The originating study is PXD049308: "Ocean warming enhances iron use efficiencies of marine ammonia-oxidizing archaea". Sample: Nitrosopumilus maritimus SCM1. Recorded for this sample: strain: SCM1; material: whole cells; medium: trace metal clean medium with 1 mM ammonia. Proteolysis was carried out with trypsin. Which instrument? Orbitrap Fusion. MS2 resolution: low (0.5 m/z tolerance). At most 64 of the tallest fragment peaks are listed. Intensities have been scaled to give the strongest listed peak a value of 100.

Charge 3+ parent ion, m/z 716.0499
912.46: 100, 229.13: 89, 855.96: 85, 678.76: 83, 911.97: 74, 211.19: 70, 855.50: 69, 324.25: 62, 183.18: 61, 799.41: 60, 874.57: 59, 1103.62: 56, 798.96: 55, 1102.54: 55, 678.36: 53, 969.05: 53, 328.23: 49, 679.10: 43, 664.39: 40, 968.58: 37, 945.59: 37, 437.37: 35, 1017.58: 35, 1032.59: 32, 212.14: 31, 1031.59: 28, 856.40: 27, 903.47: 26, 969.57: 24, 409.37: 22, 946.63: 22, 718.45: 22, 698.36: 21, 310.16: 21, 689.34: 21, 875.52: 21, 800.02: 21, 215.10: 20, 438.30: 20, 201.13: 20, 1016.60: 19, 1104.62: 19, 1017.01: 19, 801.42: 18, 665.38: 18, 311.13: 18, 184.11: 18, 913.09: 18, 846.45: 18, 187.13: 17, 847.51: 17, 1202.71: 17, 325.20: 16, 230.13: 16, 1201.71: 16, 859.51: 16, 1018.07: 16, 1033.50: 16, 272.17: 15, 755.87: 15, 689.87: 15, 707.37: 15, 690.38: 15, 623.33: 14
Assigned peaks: 664.39 (y5), 801.42 (y6), 798.96 (y14++), 911.97 (y16++), 968.58 (y17++), 1017.01 (y18++), 678.76 (y18+++), 211.19 (b2), 324.25 (b3), 437.37 (b4), 623.33 (b12++), 183.18 (a2), 409.37 (a4), 665.38 (y5 iso1)
Sequence: IPLLLSDQGGLHTHPEYQK (prob. 98%)
PTMs: none; Precursor error: +2.8 ppm; Share of listed intensity explained: 28%; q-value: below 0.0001; Protein match: Glycosyl transferase group 1 (Nmar_0120, A9A159); Location: 119-137; Species: Nitrosopumilus maritimus; Observed mass: 2145.128 Da; Order not fixed by the main ion series: S6-H12, P15-K19